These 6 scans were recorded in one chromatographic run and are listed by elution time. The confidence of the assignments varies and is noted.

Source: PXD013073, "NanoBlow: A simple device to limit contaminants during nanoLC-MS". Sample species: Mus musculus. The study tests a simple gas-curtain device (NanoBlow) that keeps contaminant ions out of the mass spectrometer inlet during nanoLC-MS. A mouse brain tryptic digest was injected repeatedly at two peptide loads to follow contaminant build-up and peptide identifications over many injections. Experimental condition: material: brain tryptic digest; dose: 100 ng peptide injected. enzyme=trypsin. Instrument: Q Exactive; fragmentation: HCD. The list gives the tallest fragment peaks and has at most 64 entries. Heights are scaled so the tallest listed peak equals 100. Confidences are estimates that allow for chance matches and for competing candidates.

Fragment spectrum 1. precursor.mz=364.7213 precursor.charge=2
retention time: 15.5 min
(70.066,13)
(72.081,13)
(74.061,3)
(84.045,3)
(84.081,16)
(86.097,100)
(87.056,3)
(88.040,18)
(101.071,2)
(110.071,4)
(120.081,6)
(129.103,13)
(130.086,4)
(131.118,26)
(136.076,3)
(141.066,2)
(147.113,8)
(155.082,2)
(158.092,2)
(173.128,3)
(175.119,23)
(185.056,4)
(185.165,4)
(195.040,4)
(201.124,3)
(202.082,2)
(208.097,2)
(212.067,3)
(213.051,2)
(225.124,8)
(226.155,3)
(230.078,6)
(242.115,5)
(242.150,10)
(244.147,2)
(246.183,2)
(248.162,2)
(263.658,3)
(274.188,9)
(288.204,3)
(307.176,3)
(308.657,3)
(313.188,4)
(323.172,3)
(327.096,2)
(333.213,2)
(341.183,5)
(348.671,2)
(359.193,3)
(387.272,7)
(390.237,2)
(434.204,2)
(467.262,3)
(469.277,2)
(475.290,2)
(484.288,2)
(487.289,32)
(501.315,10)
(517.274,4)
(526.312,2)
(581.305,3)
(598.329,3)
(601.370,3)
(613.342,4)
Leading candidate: unassigned

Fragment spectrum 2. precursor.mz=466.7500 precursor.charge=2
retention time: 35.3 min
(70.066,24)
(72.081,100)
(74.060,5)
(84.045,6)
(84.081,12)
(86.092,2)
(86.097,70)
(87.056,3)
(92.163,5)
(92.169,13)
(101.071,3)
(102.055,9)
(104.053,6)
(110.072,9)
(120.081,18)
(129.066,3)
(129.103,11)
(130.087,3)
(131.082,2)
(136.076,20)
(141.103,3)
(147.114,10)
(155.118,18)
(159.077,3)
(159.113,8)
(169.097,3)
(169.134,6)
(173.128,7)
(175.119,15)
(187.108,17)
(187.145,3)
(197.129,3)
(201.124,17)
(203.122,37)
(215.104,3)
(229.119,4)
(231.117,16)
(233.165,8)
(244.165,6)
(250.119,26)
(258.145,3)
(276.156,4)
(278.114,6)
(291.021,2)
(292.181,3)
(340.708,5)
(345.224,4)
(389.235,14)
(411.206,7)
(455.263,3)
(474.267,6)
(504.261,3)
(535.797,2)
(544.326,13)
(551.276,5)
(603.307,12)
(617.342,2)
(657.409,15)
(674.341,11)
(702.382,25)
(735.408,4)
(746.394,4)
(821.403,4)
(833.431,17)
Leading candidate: VSELDLEK (near certain, 98%)
Marked peaks: 72.081 V immonium; 84.045 E-H2O immonium; 84.081 K-NH3 immonium; 86.097 L/I immonium; 102.055 E immonium; 129.103 y1-H2O; 130.087 y1-NH3; 147.114 y1; 159.113 a2; 169.097 b2-H2O; 187.108 b2; 258.145 y2-H2O; 276.156 y2; 389.235 y3; 504.261 y4; 617.342 y5; 746.394 y6; 833.431 y7

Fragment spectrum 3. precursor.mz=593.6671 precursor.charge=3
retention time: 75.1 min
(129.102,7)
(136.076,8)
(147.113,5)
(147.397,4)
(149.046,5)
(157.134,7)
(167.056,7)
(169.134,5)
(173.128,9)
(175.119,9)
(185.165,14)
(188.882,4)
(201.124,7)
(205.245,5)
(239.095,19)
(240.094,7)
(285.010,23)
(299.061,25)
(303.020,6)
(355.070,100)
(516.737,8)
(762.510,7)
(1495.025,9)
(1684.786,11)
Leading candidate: not identified

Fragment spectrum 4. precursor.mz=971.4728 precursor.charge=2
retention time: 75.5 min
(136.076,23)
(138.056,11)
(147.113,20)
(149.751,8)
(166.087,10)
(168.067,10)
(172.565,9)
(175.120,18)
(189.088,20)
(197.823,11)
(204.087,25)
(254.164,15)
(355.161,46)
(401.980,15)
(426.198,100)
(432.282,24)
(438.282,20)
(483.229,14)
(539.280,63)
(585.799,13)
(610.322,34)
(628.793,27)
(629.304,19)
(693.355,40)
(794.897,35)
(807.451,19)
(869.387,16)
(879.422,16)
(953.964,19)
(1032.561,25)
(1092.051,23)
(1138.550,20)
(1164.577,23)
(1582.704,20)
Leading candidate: unknown

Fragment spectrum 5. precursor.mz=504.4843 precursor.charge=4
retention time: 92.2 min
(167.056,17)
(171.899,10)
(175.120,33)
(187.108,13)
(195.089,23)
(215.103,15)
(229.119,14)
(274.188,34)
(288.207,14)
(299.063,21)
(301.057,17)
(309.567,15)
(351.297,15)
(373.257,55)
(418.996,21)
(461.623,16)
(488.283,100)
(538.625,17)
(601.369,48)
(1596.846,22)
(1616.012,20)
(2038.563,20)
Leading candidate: no peptide assigned

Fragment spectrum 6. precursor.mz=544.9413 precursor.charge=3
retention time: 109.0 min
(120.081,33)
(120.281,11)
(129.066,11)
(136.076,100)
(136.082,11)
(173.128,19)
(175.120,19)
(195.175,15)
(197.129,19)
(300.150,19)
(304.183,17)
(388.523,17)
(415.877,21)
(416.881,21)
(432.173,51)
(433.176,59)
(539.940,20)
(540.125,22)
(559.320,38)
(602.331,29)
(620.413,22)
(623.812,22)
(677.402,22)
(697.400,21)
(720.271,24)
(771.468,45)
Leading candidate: unidentified